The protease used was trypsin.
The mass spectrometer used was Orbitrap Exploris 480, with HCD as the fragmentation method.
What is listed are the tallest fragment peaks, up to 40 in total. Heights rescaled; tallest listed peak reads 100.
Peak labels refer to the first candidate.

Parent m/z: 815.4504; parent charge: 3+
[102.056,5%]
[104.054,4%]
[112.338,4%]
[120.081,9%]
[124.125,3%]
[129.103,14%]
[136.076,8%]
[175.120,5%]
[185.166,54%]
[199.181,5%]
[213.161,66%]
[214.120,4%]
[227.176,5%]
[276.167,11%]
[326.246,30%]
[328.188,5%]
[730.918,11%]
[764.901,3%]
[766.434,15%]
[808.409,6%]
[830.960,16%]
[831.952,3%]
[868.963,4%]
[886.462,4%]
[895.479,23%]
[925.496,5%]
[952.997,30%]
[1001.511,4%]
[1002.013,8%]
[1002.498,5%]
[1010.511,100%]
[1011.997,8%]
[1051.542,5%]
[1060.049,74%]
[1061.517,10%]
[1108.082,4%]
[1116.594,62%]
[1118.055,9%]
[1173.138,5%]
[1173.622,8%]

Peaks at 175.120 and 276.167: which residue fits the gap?
Taking the difference yields 101.047, in agreement with threonine (T), residue mass 101.048.

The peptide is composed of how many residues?
Length: 21 residues.

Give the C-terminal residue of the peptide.
It is arginine (R).

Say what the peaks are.
175.120: y1
276.167: y2
730.918: y12++
766.434: y13++
830.960: y14++
895.479: y15++
952.997: y16++
1010.511: y17++
1060.049: y18++
1116.594: y19++
1173.138: y20++
213.161: b2
326.246: b3
886.462: y15-H2O++
1001.511: y17-H2O++
1051.542: y18-NH3++
1108.082: y19-NH3++
185.166: a2
199.181: int(LL-CO)
214.120: int(VN)
227.176: int(LL)
328.188: int(LVD)
102.056: imm. E
120.081: imm. F
1002.013: y17-H2O++ 13C

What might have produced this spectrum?
VLLVDDEEAFVNLLAERLETR
ID confidence: probable, 90%
Runners-up: none close

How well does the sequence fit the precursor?
That is an error of +13.7 ppm, since the calculated m/z is 815.4392.

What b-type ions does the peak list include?
b2 and b3.

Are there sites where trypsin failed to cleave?
The peptide has 1, after R17.

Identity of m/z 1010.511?
Peak m/z 1010.511 -> y17++: the last 17 residues (DDEEAFVNLLAERLETR), charge 2+.